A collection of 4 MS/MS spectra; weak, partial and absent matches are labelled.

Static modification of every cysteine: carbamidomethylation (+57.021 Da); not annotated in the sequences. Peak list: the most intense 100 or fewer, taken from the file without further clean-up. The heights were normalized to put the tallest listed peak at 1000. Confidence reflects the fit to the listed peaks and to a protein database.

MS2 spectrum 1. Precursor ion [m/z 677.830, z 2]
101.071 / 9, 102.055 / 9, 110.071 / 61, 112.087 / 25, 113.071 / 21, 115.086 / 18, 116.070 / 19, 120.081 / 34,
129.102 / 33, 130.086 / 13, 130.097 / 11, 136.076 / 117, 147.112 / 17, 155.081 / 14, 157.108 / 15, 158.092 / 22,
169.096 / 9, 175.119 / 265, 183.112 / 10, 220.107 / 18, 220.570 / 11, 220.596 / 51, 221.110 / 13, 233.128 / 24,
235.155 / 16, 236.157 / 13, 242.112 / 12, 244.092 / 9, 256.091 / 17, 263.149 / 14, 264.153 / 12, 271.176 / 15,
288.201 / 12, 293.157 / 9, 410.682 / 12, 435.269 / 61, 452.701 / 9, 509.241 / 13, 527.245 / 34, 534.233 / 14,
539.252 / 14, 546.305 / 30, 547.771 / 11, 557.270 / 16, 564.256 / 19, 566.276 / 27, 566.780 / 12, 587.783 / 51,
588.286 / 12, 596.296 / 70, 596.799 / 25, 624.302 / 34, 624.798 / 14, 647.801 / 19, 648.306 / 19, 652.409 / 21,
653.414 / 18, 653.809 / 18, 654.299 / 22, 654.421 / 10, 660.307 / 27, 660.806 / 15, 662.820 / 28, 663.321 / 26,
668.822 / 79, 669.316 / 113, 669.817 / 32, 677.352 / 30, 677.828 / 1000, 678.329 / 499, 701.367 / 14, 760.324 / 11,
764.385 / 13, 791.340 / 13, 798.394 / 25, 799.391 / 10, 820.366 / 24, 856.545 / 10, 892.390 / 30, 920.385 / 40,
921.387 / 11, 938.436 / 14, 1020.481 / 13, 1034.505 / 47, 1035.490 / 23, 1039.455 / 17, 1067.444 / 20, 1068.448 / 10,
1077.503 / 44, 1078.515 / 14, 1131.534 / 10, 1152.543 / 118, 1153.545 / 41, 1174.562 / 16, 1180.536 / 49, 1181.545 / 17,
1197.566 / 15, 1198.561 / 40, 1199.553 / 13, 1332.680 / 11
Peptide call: unidentified
Observed mass: 1353.645 Da

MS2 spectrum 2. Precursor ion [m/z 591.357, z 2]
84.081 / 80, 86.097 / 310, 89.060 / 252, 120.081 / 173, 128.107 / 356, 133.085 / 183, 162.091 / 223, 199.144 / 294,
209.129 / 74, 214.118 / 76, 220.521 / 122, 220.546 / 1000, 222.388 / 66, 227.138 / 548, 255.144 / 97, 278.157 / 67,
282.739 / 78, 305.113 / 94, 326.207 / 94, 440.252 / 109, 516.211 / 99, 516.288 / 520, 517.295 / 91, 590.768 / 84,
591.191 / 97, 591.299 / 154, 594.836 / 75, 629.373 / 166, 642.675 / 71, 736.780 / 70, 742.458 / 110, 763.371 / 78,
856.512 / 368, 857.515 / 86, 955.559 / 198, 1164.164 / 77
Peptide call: [+42.0106]-LAVNLIPFPR [probable]
Elemental formula: C57H92N14O13; Protein: Tubulin beta chain (PF10_0084, Q7KQL5); Observed mass: 1180.699 Da
Ion assignments: {"516.29": "y(4)", "629.37": "y(5)", "742.46": "y(6)", "856.51": "y(7)", "955.56": "y(8)", "227.14": "b(2)", "326.21": "b(3)", "440.25": "b(4)", "255.14": "y(2)-NH3", "209.13": "b(2)-H2O", "128.11": "a(1)", "199.14": "a(2)", "214.12": "int(VN)", "86.10": "imm L/I", "120.08": "imm F", "517.30": "y(4) M+1", "857.52": "y(7) M+1"}

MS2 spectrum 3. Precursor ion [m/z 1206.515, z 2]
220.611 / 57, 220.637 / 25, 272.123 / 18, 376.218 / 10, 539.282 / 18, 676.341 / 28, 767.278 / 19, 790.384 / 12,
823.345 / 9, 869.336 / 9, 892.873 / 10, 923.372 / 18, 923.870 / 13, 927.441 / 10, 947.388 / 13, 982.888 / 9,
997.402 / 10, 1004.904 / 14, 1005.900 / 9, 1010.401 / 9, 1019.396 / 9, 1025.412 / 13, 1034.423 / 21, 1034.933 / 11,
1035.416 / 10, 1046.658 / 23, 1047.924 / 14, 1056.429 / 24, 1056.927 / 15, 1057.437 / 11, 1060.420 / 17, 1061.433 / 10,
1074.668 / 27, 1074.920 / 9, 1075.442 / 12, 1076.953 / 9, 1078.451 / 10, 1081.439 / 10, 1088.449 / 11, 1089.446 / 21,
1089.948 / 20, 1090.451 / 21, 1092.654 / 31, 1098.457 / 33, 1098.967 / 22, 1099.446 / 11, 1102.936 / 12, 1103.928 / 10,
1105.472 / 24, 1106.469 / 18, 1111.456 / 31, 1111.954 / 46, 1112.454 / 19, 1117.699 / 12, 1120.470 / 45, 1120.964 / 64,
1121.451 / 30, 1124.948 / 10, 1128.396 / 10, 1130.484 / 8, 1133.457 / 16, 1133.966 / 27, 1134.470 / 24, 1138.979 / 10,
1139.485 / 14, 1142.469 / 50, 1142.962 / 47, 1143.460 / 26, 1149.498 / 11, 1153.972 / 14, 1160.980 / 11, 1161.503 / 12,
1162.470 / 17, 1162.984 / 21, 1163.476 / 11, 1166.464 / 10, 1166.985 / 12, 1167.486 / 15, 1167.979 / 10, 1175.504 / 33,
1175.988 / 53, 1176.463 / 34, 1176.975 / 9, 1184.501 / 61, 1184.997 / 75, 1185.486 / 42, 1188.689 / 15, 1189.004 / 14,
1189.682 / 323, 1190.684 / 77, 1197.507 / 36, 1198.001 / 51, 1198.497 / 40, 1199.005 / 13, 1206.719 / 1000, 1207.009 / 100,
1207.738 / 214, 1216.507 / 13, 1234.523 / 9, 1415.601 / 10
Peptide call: GDVFTCSVMHEALHNHYTQK + a potassium ion in place of a proton (+37.956 Da) (site open) [possible]
Observed mass: 2411.015 Da
Ion assignments: {"376.22": "y(3)", "539.28": "y(4)", "676.34": "y(5)", "790.38": "y(6)", "927.44": "y(7)", "1415.60": "y(11)", "272.12": "b(3)", "997.40": "b(9)", "1133.46": "b(19) 2+", "1010.40": "b(17)-NH3 2+", "1060.42": "b(18)-H2O 2+", "1124.95": "b(19)-NH3 2+", "1197.51": "precursor-H2O 2+", "1133.97": "b(19) 2+ M+1", "1134.47": "b(19) 2+ M+2", "1198.00": "precursor-H2O 2+ M+1", "1198.50": "precursor-H2O 2+ M+2", "1199.01": "precursor-H2O 2+ M+3"}

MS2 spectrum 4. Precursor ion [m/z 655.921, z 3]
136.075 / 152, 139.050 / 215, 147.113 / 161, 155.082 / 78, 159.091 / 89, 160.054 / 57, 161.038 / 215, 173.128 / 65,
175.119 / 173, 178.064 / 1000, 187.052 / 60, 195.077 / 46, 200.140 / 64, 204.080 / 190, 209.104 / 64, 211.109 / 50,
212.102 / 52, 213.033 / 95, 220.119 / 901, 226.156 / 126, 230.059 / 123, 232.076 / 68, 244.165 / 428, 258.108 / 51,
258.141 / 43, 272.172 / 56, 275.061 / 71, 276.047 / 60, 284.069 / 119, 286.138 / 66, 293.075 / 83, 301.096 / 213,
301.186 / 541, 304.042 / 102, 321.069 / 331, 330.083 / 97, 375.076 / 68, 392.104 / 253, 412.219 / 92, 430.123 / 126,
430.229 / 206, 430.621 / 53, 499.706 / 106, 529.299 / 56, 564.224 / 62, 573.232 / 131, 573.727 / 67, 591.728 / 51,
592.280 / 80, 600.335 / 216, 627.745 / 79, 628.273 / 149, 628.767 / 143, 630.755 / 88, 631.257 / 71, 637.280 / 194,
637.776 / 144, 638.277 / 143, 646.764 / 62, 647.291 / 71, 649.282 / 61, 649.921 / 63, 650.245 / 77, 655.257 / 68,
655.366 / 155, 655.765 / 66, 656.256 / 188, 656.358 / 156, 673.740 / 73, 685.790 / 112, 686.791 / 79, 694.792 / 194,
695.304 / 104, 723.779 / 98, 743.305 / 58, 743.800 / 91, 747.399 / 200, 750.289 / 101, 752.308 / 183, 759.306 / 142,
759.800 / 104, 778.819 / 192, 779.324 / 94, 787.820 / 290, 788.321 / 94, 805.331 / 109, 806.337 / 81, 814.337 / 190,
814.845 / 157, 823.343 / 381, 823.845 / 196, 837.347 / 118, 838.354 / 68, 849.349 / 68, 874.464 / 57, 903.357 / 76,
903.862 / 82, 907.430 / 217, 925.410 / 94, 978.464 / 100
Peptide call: CCAADDKEACFAVEGPK and a calcium ion in place of two protons (+37.947 Da), position not fixed by the fragments [probable]
Protein: Albumin (ALB, P02769); Observed mass: 1964.741 Da
Ion assignments: {"147.11": "y(1)", "244.17": "y(2)", "301.19": "y(3)", "430.23": "y(4)", "529.30": "y(5)", "600.34": "y(6)", "747.40": "y(7)", "907.43": "y(8)", "978.46": "y(9)", "573.23": "y(10) 2+", "637.28": "y(11) 2+", "694.79": "y(12) 2+", "752.31": "y(13) 2+", "787.82": "y(14) 2+", "823.34": "y(15) 2+", "903.36": "y(16) 2+", "321.07": "b(2)", "392.10": "b(3)", "226.16": "y(2)-H2O", "412.22": "y(4)-H2O", "564.22": "y(10)-H2O 2+", "628.27": "y(11)-H2O 2+", "685.79": "y(12)-H2O 2+", "743.31": "y(13)-H2O 2+", "743.80": "y(13)-NH3 2+", "778.82": "y(14)-H2O 2+", "814.34": "y(15)-H2O 2+", "293.08": "a(2)", "649.92": "precursor-H2O 3+", "650.25": "precursor-NH3 3+", "155.08": "int(GP)", "204.08": "int(CA-CO)", "232.08": "int(CA)", "258.11": "int(AAD)", "286.14": "int(VEG)", "779.32": "y(14)-H2O 2+ M+1", "788.32": "y(14) 2+ M+1", "814.85": "y(15)-H2O 2+ M+1", "823.85": "y(15) 2+ M+1", "903.86": "y(16) 2+ M+1"}

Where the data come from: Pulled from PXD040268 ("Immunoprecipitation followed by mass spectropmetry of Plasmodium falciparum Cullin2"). Origin (species): Plasmodium falciparum 3D7. Saponin-isolated parasites lysed in NP-40 buffer, anti-HA immunoprecipitation with protein A/G beads, SDS elution, in-gel stacking, trypsin digestion; LC-MS/MS on Q Exactive HF with HCD fragmentation. Experimental condition: material: asexual blood-stage parasites (saponin-isolated); genotype: PfCullin-2-cDDHA knock-in (HA-tagged); treatment: bait PfCullin-2-HA; extract: anti-HA immunoprecipitate. The peptides come from proteins digested with trypsin. Instrument used: Q Exactive HF. Fragmentation used: HCD.